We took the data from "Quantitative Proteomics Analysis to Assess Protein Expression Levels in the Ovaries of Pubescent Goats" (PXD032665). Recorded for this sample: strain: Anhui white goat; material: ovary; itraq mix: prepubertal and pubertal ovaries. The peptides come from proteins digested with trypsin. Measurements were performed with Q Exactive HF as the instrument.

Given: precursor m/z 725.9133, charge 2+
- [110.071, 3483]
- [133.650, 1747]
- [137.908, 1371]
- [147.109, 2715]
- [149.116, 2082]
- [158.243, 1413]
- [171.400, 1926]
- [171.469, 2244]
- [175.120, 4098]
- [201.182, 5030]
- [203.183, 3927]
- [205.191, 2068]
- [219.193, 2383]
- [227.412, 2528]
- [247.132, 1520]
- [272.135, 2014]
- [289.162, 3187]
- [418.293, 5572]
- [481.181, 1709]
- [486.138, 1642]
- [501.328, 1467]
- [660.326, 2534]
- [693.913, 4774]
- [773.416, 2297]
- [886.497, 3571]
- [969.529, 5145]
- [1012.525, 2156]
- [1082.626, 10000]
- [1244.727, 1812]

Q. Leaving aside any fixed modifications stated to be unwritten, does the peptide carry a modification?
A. Yes, this peptide has an iTRAQ 8-plex tag on the N-terminus and oxidation on M2.

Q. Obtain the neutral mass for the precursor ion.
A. Mass (neutral) 1449.812 Da, computed as (m/z − 1.00728) × 2.

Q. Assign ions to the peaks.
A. 175.12 = y_1, 272.14 = y_2-NH3, 289.16 = y_2, 418.29 = b_1, 660.33 = y_5, 693.91 = precursor-CH4SO^2, 773.42 = y_6, 886.50 = y_7, 969.53 = y_8-CH4SO

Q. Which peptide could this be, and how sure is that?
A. [iTRAQ8plex]-LM[Oxidation]LLELENR
How sure: 99%

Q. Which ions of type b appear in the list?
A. b1.

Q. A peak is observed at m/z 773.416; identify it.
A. m/z 773.416 is identified as y_6, representing the last 6 residues (LELENR), charge 1+.